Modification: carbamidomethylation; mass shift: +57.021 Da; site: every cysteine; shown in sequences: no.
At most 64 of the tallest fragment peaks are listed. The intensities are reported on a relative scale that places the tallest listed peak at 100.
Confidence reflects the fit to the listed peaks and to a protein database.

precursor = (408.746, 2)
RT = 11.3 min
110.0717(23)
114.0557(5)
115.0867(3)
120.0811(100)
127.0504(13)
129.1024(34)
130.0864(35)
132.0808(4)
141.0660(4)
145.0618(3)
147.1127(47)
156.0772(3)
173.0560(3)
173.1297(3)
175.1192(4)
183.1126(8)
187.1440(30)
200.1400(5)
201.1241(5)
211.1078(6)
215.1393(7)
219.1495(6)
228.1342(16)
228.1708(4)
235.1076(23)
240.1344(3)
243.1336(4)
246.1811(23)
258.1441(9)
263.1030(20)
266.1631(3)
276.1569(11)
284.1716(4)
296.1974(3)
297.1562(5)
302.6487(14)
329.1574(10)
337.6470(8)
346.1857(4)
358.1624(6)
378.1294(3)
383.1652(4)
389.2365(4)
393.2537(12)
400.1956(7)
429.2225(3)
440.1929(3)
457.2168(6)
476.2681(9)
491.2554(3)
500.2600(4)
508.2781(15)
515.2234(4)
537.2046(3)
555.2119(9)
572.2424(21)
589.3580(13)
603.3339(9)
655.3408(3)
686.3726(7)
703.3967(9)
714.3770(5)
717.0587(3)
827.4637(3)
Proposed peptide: LNISIEK
P(correct): 0.50
Alternatives: INISIEK (0.50)
Mass alone cannot separate the I and L versions.
Observed mass: 815.477 Da
Fragment assignments for the leading candidate: 147.1127 -> y1, 276.1569 -> y2, 389.2365 -> y3, 476.2681 -> y4, 589.3580 -> y5, 703.3967 -> y6, 228.1342 -> b2, 129.1024 -> y1-H2O, 130.0864 -> y1-NH3, 258.1441 -> y2-H2O, 686.3726 -> y6-NH3, 211.1078 -> b2-NH3, 200.1400 -> a2

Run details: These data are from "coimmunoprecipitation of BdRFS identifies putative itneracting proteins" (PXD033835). Sample source (organism): Brachypodium distachyon. Experimental condition: material: leaf; health: healthy; extract: co-immunoprecipitation eluate, in-gel trypsin digest. For digestion, trypsin was used. Fragmentation: HCD; instrument: Q Exactive HF.